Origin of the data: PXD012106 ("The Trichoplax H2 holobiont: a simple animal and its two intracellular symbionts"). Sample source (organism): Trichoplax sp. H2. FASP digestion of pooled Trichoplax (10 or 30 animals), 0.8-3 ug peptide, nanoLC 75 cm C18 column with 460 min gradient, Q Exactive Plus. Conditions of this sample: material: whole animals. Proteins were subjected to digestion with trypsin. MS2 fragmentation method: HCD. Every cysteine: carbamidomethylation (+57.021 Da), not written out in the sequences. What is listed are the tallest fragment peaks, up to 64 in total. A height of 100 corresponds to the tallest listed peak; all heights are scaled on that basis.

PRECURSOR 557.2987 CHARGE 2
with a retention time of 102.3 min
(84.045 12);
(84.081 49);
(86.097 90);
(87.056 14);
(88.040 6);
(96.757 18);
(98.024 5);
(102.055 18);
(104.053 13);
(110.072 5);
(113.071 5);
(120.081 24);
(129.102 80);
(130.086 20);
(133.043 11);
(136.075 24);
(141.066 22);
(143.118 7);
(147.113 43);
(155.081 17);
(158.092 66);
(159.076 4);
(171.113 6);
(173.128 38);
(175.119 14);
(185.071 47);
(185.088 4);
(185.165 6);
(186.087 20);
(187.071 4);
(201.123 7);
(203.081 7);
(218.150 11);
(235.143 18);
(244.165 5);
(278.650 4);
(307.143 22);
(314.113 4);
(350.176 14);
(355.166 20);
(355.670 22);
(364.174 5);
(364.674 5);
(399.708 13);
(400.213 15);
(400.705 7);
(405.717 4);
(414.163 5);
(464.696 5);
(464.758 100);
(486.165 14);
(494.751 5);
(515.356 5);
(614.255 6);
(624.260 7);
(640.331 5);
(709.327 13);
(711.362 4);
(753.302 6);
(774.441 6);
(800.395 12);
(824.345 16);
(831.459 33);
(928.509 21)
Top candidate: NAPGGSDLLAAK [0.99]
PTMs: none
Calculated monoisotopic mass: 1112.5826 Da
Mass error: +0.2 ppm
Source protein: Signal recognition particle subunit SRP68 (TRIADDRAFT_52953, B3RMW7)
Order not fixed by the main ion series: N1-A2, G5-D7, L8-A10
Peak identities: y1 = 147.113; y2 = 218.150; y5 = 515.356; y8 = 774.441; y9 = 831.459; y10 = 928.509; y10 2+ = 464.758; b2 = 186.087; y1-H2O = 129.102; y1-NH3 = 130.086; y2-NH3 = 201.123; a1 = 87.056; a2 = 158.092; internal PGGSD = 414.163; immonium K-NH3 = 84.081; immonium L/I = 86.097; immonium D = 88.040